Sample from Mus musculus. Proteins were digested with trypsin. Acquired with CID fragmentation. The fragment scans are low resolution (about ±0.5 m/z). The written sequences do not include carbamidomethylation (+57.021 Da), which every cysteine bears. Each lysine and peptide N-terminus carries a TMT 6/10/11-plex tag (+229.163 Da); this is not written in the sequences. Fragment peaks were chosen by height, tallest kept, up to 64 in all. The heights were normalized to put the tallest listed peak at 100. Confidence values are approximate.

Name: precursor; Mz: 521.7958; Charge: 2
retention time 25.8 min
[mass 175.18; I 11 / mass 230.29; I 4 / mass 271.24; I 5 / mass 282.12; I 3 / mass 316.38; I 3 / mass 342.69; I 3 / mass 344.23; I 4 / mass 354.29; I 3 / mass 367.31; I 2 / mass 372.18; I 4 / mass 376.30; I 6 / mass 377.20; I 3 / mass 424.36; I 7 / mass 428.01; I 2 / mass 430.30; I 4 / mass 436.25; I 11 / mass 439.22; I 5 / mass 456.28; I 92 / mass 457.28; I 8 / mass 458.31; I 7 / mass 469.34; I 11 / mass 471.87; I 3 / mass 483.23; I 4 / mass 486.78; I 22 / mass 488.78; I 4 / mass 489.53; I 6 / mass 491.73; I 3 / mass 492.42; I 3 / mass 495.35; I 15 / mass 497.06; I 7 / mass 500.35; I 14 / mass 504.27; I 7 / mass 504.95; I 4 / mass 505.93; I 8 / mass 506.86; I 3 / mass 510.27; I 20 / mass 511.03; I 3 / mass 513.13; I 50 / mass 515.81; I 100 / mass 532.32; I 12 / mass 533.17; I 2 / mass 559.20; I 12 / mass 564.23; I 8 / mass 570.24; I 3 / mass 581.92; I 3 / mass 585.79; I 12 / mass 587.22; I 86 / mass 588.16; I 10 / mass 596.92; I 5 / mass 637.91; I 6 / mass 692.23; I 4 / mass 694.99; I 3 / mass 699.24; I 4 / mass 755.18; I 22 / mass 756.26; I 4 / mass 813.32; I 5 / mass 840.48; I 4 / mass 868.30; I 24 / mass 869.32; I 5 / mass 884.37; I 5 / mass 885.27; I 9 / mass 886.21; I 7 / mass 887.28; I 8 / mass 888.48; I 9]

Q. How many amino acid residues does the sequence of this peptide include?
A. Length: 7 residues.

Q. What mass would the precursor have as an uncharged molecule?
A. With 1.00728 as the proton mass, (m/z − 1.00728) × 2 = 1041.577 Da.

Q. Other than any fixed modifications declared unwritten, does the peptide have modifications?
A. No, none.

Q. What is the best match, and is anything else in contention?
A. NNEPALR
Confidence: 0.95

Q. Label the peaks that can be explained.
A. 175.18 is y1 +R; 456.28 is y4 +PAL; 699.24 is y6 +NE; 344.23 is b1 +N; 587.22 is b3 +NE; 755.18 is b5 +PA; 868.30 is b6 +L; 439.22 is y4-NH3; 570.24 is b3-NH3; 430.30 is a2; 559.20 is a3; 513.13 is p-H2O++; 457.28 is y4 13C; 588.16 is b3 13C; 756.26 is b5 13C; 869.32 is b6 13C

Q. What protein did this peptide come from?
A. Phosphatase and actin regulator 3 (Phactr3, Q8BYK5), residues 262 to 268.

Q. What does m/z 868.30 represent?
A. For m/z 868.30, the assignment is b6: the first 6 residues (NNEPAL), charge 1+.

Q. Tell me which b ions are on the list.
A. b1, b3, b5 and b6.